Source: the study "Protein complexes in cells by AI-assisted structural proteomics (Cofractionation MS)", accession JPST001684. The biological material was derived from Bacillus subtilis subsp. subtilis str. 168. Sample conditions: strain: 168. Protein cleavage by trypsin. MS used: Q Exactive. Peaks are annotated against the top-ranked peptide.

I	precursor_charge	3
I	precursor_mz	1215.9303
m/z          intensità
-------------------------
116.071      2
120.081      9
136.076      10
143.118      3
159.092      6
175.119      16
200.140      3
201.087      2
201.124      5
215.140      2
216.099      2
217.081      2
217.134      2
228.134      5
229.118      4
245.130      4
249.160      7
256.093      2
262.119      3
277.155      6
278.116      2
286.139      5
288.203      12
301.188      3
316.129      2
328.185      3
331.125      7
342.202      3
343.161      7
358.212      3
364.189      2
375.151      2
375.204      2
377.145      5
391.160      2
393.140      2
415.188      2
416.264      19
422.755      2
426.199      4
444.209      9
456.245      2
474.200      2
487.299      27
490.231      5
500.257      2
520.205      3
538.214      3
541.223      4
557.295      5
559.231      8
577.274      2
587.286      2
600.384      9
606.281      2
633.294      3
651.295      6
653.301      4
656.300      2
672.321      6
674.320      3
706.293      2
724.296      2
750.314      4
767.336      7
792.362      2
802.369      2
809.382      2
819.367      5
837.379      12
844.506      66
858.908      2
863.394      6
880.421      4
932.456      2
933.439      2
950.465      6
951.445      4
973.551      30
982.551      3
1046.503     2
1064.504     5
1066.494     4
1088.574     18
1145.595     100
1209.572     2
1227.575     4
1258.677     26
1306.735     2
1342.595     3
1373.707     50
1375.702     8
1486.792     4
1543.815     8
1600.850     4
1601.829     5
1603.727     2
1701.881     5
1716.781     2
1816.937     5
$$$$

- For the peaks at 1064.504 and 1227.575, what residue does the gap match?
  Between the peaks lies a gap of 163.071, matching tyrosine (Y), for which the residue mass is 163.063.

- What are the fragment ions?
  imm(F) (120.081) | imm(Y) (136.076) | imm(W) (159.092) | y1 (175.119) | int LN-CO (200.140) | int AE (201.087) | int ID-CO (201.124) | int TGG (216.099) | int DT (217.081) | int PF-CO (217.134) | int LN (228.134) | int ID (229.118) | int PF (245.130) | a2 (249.160) | int FN (262.119) | b2 (277.155) | int NY (278.116) | int GID (286.139) | y2 (288.203) | int EW (316.129) | int DTGG (331.125) | int LID (342.202) | int GGID (343.161) | int PFL (358.212) | b3 (364.189) | int SSAE (375.151) | int FNL (375.204) | int DFN (377.145) | int NYD (393.140) | y3 (416.264) | y7 2+ (422.755) | int NLID (456.245) | int SAEW (474.200) | y4 (487.299) | int DFNL (490.231) | int WLNY (577.274) | y5 (600.384) | b6-H2O (633.294) | b6 (651.295) | a7 (809.382) | b7-H2O (819.367) | b7 (837.379) | y7 (844.506) | b8-H2O (932.456) | b8 (950.465) | y8 (973.551) | b9-H2O (1046.503) | b9 (1064.504) | y9 (1088.574) | y10 (1145.595) | b10 (1227.575) | y11 (1258.677) | b11 (1342.595) | y12 (1373.707) | y13 (1486.792) | y14 (1543.815) | y15 (1600.850) | y16 (1701.881) | b14 (1716.781)

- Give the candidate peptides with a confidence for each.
  1. IYSSAEWLNYDFNLIDTGGIDIGDEPFLAQIR (99%)

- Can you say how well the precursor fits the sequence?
  The calculated m/z is 1215.9298, so the error is +0.4 ppm.